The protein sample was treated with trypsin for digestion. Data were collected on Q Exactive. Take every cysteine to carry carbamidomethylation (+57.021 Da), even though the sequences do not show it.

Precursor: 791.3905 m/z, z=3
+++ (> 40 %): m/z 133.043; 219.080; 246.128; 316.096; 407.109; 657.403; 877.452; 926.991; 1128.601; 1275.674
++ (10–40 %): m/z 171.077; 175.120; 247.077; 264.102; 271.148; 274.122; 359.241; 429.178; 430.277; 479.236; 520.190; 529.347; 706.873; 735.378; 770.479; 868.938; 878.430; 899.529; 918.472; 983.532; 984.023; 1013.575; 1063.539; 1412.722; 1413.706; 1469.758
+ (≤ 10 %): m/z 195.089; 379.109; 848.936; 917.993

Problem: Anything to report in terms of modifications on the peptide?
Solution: No modification to report.

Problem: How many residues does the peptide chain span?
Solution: The peptide has 21 residues.

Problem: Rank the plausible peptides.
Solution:
  DMCIVGNIGHFDNEIQVAALR, firm

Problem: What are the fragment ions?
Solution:
b3 407.109
y17++ 926.991
y16++ 877.452
C(cam) immonium 133.043
y11 1275.674
a2 219.080
y6 657.403
y10 1128.601
internal CI-CO 246.128
y13 1469.758
y5 529.347
y4 430.277
y9 1013.575
b2 247.077
y7 770.479
y12++ 706.873
y19++ 1063.539
y18++ 983.532
internal CI 274.122
b4 520.190
y13++ 735.378
y1 175.120
y17-NH3++ 918.472
y16-NH3++ 868.938
y3 359.241
y12 1412.722
y8 899.529
internal GH 195.089
y15++ 848.936
a3 379.109
y17-H2O++ 917.993

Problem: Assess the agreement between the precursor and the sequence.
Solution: The error is +3.5 ppm relative to the theoretical m/z of 791.3877.

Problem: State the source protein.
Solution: Adenosylhomocysteinase (ahcY, Q57AG3), residues 328 to 348.

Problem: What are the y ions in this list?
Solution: y1, y3, y4, y5, y6, y7, y8, y9, y10, y11, y12, y13, y15, y16, y17, y18 and y19.

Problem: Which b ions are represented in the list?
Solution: b2, b3 and b4.